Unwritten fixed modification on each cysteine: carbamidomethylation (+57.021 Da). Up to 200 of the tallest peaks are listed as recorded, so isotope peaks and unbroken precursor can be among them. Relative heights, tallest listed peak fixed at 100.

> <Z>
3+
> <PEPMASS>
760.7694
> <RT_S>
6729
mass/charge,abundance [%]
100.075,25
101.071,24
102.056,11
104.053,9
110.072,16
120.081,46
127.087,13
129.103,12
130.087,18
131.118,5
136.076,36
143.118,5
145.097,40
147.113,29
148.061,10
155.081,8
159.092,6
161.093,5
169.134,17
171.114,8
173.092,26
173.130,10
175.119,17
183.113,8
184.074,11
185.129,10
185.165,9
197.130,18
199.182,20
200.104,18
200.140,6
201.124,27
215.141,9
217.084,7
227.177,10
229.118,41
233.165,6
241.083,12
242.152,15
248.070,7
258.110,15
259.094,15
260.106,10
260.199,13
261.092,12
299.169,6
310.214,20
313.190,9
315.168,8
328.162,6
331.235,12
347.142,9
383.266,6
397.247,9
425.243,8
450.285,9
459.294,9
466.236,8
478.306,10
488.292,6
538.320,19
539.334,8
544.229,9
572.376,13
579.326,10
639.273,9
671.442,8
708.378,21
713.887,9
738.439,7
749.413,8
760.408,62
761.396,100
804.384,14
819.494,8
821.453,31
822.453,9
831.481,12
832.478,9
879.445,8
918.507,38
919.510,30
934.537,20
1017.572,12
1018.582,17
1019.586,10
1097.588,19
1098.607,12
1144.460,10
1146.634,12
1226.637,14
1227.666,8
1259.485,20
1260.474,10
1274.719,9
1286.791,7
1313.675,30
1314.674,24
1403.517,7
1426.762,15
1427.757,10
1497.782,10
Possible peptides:
  IDLPVLSVVAQQVSCVLQALK (0.99)
Mods: only the fixed ones | Monoisotopic mass: 2279.2923 Da | Error: -2.6 ppm | Matched intensity: 27% | Neutral mass: 2279.286 Da | Order not shown by the fragments: I1-D2, L3-V5, L6-S7, V8-Q12
Marked peaks:
- imm Q, 101.071
- y1-H2O, 129.103
- y1-NH3, 130.087
- y1, 147.113
- a2, 201.124
- b2, 229.118
- y2, 260.199
- int VAQ, 299.169
- int LPV, 310.214
- int QVS, 315.168
- int AQQ, 328.162
- y3, 331.235
- int PVLS, 397.247
- y4, 459.294
- b5, 538.320
- y5, 572.376
- y6, 671.442
- y13-NH3++, 713.887
- b7, 738.439
- b8-H2O, 819.494
- y7, 831.481
- y7 isotope, 832.478
- y8, 918.507
- y8 isotope, 919.510
- y9, 1017.572
- y13-NH3, 1426.762
- y13-NH3 isotope, 1427.757

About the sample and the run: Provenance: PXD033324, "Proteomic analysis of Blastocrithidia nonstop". The peptides come from proteins digested with trypsin. How were the spectra acquired? On LTQ Orbitrap Elite, using HCD.